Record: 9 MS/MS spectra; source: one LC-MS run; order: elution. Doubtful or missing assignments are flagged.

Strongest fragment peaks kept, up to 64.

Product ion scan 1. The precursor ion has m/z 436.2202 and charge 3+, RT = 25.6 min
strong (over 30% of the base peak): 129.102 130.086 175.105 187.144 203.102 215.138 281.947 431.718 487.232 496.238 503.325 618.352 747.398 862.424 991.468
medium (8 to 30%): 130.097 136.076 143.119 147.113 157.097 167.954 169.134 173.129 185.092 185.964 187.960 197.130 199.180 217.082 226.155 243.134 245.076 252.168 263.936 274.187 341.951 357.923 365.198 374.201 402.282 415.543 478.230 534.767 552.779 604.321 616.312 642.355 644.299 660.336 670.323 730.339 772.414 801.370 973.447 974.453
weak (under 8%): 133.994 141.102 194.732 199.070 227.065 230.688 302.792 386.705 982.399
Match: TTIEDEDTKVR
Probability: 0.99
Competing matches: none in contention
Modifications: none
Chemical formula: C53H91N15O23
Share of listed intensity explained: 60%
Protein's organism: Homo sapiens
Measured neutral mass: 1305.639 Da
Peak identities: 862.424 (y7) | 487.232 (y8-H2O++) | 991.468 (y8) | 187.144 (internal TI-CO) | 215.138 (internal TI) | 175.105 (a2) | 203.102 (b2) | 503.325 (y4) | 431.718 (y7++) | 496.238 (y8++) | 747.398 (y6) | 618.352 (y5) | 552.779 (y9++) | 252.168 (y4++) | 274.187 (y2) | 243.134 (internal IE) | 374.201 (y6++) | 245.076 (internal ED) | 185.092 (b2-H2O) | 402.282 (y3) | 365.198 (y6-H2O++) | 197.130 (internal TI-H2O) | 217.082 (internal DT) | 227.065 (internal ED-H2O) | 199.070 (internal DT-H2O)

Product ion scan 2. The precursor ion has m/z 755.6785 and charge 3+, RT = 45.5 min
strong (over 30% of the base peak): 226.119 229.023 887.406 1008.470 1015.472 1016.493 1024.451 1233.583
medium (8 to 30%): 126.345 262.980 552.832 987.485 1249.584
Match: DRTAPSAGMQPQPSLC(cam)SSAM(ox)R at M+1
Probability: 0.50
Competing matches: DRTAPSAGMQPQP(ox)SLC(cam)SSAMR at M+1 (prob. 0.05)
Measured neutral mass: 2264.014 Da (M+1 peak)
Peak identities, taking the likeliest candidate: 1024.451 (y9) | 1015.472 (b10) | 887.406 (b9) | 1249.584 (y11)

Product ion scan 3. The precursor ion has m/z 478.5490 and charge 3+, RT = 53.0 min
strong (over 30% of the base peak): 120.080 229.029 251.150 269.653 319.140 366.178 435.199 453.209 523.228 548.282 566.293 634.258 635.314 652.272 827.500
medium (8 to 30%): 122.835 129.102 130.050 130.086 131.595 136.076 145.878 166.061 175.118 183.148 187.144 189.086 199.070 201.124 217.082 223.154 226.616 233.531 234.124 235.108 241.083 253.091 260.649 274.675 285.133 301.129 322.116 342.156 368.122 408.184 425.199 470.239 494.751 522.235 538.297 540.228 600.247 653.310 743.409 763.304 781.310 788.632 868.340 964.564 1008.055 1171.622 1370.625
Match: LHDSISEEGFHY
Probability: 0.99
Competing matches: none in contention
Modifications: none
Chemical formula: C64H88N16O22
Share of listed intensity explained: 60%
Measured neutral mass: 1432.625 Da
Peak identities: 319.140 (y2) | 453.209 (b4) | 251.150 (b2) | 523.228 (y4) | 120.080 (immonium F) | 435.199 (b4-H2O) | 548.282 (b5-H2O) | 652.272 (y5) | 566.293 (b5) | 366.178 (b3) | 634.258 (y5-H2O) | 635.314 (b6-H2O) | 217.082 (internal SE) | 199.070 (internal SE-H2O) | 136.076 (immonium Y) | 189.086 (internal SE-CO) | 781.310 (y6) | 538.297 (a5) | 301.129 (y2-H2O) | 868.340 (y7) | 342.156 (internal GFH) | 201.124 (internal SI) | 763.304 (y6-H2O) | 223.154 (a2) | 285.133 (internal FH) | 253.091 (internal HD)

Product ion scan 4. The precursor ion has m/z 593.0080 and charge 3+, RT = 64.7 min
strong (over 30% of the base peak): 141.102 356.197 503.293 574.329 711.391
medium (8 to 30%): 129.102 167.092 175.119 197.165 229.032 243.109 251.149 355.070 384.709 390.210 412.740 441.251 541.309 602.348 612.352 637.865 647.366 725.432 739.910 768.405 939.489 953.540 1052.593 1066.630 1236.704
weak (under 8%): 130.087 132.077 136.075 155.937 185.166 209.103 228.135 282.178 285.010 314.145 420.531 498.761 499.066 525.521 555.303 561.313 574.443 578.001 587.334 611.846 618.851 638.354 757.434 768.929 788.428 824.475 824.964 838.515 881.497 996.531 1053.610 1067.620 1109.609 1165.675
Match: no peptide assigned
Measured neutral mass: 1776.002 Da

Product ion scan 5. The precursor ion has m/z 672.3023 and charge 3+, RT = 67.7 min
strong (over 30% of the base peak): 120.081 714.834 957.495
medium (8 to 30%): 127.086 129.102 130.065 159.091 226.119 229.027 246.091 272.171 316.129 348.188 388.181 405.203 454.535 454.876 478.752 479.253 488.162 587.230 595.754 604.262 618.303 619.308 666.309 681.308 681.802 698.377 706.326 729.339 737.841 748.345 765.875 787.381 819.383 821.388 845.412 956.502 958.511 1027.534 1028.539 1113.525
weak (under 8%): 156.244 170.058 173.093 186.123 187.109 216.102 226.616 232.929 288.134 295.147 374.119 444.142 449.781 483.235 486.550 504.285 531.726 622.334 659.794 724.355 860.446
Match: C(pyrocam)VMNVPSLC(cam)GTDHTERR
Probability: 0.35
Competing matches: none in contention
Measured neutral mass: 2013.885 Da
Peak identities: 714.834 (y12++) | 706.326 (y12-NH3++) | 666.309 (y11++) | 821.388 (y14++) | 488.162 (b4) | 587.230 (b5) | 374.119 (b3)

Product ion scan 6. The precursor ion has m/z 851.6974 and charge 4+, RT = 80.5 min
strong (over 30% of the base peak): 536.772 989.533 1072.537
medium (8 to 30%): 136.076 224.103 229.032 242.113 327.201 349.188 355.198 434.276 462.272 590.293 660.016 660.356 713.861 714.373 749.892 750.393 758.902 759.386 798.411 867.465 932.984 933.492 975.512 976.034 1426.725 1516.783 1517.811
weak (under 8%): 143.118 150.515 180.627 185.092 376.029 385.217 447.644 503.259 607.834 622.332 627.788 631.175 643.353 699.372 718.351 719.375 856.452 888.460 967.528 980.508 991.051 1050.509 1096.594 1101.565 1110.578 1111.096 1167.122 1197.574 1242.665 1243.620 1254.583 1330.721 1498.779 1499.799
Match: RLN(deam)NLSPAPHLASGSPPPGLPSGLPSGLQSGSPSR
Probability: 0.60
Competing matches: RLNN(deam)LSPAPHLASGSPPPGLPSGLPSGLQSGSPSR (prob. 0.30)
Protein's organism: Homo sapiens
Measured neutral mass: 3402.760 Da
Peak identities, taking the likeliest candidate: 1072.537 (y11) | 989.533 (b20++) | 536.772 (y11++) | 750.393 (b15-NH3++) | 749.892 (b15-H2O++) | 713.861 (y15++) | 933.492 (b19++ isotope) | 242.113 (internal GSP) | 1426.725 (y15) | 932.984 (b19++) | 758.902 (b15++) | 462.272 (internal PPPGL) | 1516.783 (b15) | 224.103 (internal GSP-H2O) | 660.356 (b20+++ isotope) | 349.188 (internal PPPG) | 355.198 (internal GLPS) | 798.411 (b16-H2O++) | 590.293 (y6) | 660.016 (b20+++) | 867.465 (b8) | 718.351 (y7) | 1101.565 (b10) | 622.332 (b19+++) | 643.353 (b12++) | 1242.665 (y13) | 503.259 (y5) | 888.460 (y9) | 185.092 (internal SP) | 607.834 (b11++) | 1498.779 (b15-H2O) | 699.372 (b6) | 980.508 (b20-H2O++) | 385.217 (b3)

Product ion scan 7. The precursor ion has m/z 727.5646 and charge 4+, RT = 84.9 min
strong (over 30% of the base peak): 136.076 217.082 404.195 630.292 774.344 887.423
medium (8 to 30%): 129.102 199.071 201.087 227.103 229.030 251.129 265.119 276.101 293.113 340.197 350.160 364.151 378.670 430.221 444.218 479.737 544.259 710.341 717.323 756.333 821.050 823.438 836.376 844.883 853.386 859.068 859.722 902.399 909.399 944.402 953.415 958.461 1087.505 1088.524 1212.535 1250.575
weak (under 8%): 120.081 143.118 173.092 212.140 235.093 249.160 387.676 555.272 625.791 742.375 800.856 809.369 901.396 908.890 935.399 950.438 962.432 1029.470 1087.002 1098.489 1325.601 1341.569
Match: KM(ox)GAPESGLAEYLFDKHTLGDS(ph)DNES
Probability: 0.40
Competing matches: KM(ox)GAPESGLAEYLFDKHT(ph)LGDSDNES (prob. 0.40)
Measured neutral mass: 2906.229 Da
Peak identities, taking the likeliest candidate: 774.344 (b8) | 404.195 (b4) | 136.076 (immonium Y) | 630.292 (b6) | 887.423 (b9) | 217.082 (y2-H2O) | 1087.505 (b11) | 378.670 (b8-H2O++) | 201.087 (internal AE) | 350.160 (b7-H2O++) | 756.333 (b8-H2O) | 444.218 (b9++) | 364.151 (internal AEY) | 340.197 (b4-CH4SO) | 251.129 (b5++) | 958.461 (b10) | 544.259 (b11++) | 293.113 (internal EY) | 276.101 (internal M(ox)GA) | 717.323 (b7) | 1250.575 (b12) | 227.103 (internal PE) | 265.119 (internal EY-CO) | 479.737 (b10++) | 387.676 (b8++) | 625.791 (b12++) | 120.081 (immonium F) | 173.092 (internal AE-CO) | 212.140 (b2-CH4SO) | 235.093 (y2)

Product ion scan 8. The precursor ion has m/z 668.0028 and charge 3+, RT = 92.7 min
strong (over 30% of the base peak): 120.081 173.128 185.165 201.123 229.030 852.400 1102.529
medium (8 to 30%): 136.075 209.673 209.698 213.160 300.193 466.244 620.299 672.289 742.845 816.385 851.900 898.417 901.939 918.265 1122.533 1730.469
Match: SLVAFGTSHGFGLFDYQR
Probability: 0.90
Competing matches: none in contention
Modifications: none
Chemical formula: C93H132N24O26
Share of listed intensity explained: 64%
Protein's organism: Homo sapiens
Measured neutral mass: 2000.987 Da
Peak identities: 173.128 (a2) | 201.123 (b2) | 1102.529 (y9) | 852.400 (y15++ isotope) | 120.081 (immonium F) | 185.165 (internal LV-CO) | 742.845 (y13++) | 816.385 (y14++) | 620.299 (y10++) | 851.900 (y15++) | 466.244 (y3) | 300.193 (b3) | 136.075 (immonium Y) | 213.160 (internal LV)

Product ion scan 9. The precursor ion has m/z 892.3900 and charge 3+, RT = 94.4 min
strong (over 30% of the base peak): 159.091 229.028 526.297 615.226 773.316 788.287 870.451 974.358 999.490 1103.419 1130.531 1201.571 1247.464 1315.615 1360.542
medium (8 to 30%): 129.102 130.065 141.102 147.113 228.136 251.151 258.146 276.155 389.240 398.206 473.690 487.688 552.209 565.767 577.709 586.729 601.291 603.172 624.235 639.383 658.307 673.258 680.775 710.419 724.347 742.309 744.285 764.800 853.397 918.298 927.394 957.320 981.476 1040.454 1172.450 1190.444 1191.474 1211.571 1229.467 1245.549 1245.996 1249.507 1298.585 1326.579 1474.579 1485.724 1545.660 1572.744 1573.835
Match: KPD(cam)C(cam)DDWESGLNAMEC(cam)ALHLEK
Probability: 0.30
Competing matches: K(cam)PDC(cam)DDWESGLNAMEC(cam)ALHLEK (prob. 0.20); (cam)-KPDC(cam)DDWESGLNAMEC(cam)ALHLEK (prob. 0.15); KPDC(cam)D(cam)DWESGLNAMEC(cam)ALHLEK (prob. 0.10)
Measured neutral mass: 2674.148 Da
Peak identities, taking the likeliest candidate: 1247.464 (b10) | 1130.531 (y9) | 999.490 (y8) | 974.358 (b7) | 1315.615 (y11) | 788.287 (b6) | 1201.571 (y10) | 870.451 (y7) | 773.316 (b13++) | 526.297 (y4) | 1103.419 (b8) | 615.226 (b10-H2O++) | 1360.542 (b11) | 159.091 (immonium W) | 389.240 (y3) | 552.209 (b8++) | 710.419 (y6) | 258.146 (y2-H2O) | 981.476 (y8-H2O) | 1298.585 (y11-NH3) | 639.383 (y5) | 487.688 (b7++) | 1190.444 (b9) | 658.307 (y11++) | 1229.467 (b10-H2O) | 764.800 (b13-NH3++) | 1485.724 (y13) | 1572.744 (y14) | 565.767 (y9++) | 673.258 (b5) | 251.151 (internal LH) | 228.136 (internal LN) | 398.206 (b3) | 276.155 (y2) | 129.102 (y1-H2O) | 680.775 (b11++) | 1474.579 (b12) | 601.291 (y10++) | 624.235 (b10++) | 147.113 (y1)

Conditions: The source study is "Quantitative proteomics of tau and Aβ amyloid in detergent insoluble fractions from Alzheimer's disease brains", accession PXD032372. The biological source of the sample is Homo sapiens. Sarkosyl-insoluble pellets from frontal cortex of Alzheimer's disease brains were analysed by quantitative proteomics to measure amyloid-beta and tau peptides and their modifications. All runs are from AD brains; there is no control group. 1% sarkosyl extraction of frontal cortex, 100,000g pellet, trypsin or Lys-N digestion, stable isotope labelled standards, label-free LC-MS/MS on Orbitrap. Conditions of this sample: material: frontal cortex; clinical group: Alzheimer's disease. For digestion, trypsin was used. MS instrument: Orbitrap Eclipse | fragmentation: HCD.